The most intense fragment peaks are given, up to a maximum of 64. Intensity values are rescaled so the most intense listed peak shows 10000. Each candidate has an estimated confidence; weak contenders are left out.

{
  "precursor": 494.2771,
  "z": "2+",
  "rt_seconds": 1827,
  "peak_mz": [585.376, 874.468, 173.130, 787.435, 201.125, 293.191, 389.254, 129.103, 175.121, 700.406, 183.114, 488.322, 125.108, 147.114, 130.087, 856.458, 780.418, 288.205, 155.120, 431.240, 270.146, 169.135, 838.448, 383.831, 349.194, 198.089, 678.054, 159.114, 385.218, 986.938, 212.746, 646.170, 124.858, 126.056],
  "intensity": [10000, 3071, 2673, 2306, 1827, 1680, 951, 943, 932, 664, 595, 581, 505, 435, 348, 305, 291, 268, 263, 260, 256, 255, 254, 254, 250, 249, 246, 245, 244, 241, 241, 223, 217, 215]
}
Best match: LSSDPVTIR
Reliability: 99%
Other candidates: none found
Modifications: none; Formula: C42H74N12O15; Precursor mass error: -0.0 ppm; Matched intensity: 82%; Bonds covered: 8 of 8; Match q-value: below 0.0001; Precursor neutral mass: 986.540 Da; Order taken from the database: none
Assigned peaks: 173.130 = a2, 175.121 = y1, 183.114 = b2-H2O, 201.125 = b2, 270.146 = b3-H2O, 288.205 = y2, 293.191 = y5++, 385.218 = y7-H2O++, 389.254 = y3, 488.322 = y4, 585.376 = y5, 700.406 = y6, 787.435 = y7, 856.458 = y8-H2O, 874.468 = y8

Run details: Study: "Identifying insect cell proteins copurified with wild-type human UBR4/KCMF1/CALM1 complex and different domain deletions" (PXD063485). Taxonomy: Trichoplusia ni. Conditions of this sample: strain: High Five cells; material: purified recombinant human UBR4/KCMF1/CALM1 complex with copurified insect proteins; extract: HisTrap affinity and size-exclusion purification. Digestion of the proteins employed trypsin. Fragmentation: HCD; instrument: Orbitrap Exploris 480.